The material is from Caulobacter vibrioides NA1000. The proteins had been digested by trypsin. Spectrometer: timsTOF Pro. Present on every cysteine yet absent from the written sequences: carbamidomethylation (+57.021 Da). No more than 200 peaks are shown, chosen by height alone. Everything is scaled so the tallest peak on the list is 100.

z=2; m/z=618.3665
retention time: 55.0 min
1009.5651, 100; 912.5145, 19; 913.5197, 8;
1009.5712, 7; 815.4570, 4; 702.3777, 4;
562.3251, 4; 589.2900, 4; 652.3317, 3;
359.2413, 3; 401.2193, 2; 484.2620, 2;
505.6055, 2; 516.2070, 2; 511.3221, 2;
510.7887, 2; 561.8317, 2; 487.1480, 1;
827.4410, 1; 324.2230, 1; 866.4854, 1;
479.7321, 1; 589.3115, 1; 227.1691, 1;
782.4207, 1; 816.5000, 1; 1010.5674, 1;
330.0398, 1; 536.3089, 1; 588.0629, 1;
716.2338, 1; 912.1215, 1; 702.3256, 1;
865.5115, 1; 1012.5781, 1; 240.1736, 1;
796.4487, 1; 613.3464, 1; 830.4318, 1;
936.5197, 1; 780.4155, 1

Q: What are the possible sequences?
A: LLPPILDDLAR (firm, 99%)

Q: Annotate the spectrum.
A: 1009.5651 -> y9 | 912.5145 -> y8 | 913.5197 -> y8 iso1 | 815.4570 -> y7 | 702.3777 -> y6 | 589.2900 -> y5 | 359.2413 -> y3 | 561.8317 -> y10(2+) | 324.2230 -> b3 | 1010.5674 -> y9 iso1 | 536.3089 -> internal-PPILD